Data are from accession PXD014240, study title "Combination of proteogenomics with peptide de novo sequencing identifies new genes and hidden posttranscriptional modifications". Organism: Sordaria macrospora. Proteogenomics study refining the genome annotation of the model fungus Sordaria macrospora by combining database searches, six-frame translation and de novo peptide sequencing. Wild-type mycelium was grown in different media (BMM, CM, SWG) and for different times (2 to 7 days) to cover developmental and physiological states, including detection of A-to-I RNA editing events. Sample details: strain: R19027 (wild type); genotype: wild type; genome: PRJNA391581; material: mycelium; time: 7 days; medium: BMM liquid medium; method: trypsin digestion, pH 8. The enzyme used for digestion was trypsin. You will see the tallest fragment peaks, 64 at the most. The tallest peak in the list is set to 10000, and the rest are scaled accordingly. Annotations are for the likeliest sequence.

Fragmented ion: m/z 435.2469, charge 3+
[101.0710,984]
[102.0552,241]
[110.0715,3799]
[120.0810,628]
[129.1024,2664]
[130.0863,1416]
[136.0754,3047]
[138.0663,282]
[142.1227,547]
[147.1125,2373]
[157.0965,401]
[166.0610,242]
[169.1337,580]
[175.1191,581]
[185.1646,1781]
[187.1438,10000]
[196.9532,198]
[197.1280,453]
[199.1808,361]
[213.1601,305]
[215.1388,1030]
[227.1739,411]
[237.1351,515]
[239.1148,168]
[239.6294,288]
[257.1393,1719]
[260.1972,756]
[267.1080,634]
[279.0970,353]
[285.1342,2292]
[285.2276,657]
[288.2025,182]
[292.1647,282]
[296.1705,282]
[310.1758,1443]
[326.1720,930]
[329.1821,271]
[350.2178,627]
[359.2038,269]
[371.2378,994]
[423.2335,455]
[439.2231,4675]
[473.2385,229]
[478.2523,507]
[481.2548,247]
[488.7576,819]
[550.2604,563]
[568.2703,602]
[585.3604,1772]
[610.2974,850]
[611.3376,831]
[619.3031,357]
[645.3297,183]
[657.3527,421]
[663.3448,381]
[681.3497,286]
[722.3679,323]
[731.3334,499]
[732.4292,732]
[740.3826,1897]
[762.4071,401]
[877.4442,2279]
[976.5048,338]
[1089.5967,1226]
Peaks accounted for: {"102.0552": "immonium E", "110.0715": "immonium H", "129.1024": "y1-18", "130.0863": "y1-17", "136.0754": "immonium Y", "147.1125": "y1", "185.1646": "int(LV-28)", "187.1438": "a2", "197.1280": "b2-18", "199.1808": "int(IL-28)", "213.1601": "int(LV)", "215.1388": "b2", "227.1739": "int(IL)", "237.1351": "int(VH)", "239.1148": "int(HE-28)", "267.1080": "int(HE)", "292.1647": "y2-18", "310.1758": "y2", "326.1720": "y8^3", "350.2178": "int(LVH)", "439.2231": "y7^2", "488.7576": "y8^2", "611.3376": "y5", "722.3679": "y6-18", "740.3826": "y6", "877.4442": "y7", "976.5048": "y8", "1089.5967": "y9"}
Top candidate: TILVHETTVYK
ID confidence: 0.99
Molecular formula: C60H98N14O18
Monoisotopic mass: 1302.7184 Da
Precursor error: +0.4 ppm
Explained intensity: 68%
Bonds covered: 7 of 10
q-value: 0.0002
Protein match: Uncharacterized protein (SMACR_00001, A0A8S8ZK00)
Protein positions: 228-238
Taxon: Sordaria macrospora
Residues the ladder does not order: T1-I2, T7-V9